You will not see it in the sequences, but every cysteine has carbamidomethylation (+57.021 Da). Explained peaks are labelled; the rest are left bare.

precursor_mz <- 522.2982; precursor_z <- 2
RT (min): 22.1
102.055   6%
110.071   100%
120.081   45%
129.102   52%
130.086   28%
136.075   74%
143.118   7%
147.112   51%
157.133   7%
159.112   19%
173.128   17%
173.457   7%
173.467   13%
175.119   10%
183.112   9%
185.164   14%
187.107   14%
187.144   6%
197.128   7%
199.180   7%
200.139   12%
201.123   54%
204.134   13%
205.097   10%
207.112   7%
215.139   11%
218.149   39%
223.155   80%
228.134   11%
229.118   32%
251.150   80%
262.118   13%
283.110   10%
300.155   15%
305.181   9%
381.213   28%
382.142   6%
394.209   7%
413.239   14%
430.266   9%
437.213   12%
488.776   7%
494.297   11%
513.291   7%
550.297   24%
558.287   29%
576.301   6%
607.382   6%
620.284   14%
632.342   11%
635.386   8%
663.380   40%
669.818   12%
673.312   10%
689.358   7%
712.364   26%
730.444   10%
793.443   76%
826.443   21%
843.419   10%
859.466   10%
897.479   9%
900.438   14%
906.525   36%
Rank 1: no reliable match
Precursor neutral mass: 1042.582 Da

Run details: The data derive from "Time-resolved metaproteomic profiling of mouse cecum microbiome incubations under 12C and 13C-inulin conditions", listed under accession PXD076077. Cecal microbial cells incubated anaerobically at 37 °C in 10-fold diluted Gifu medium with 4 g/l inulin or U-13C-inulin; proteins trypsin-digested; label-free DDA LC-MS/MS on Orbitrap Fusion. The proteins were cleaved with trypsin. The mass spectrometer used was Orbitrap Fusion, with HCD as the fragmentation method.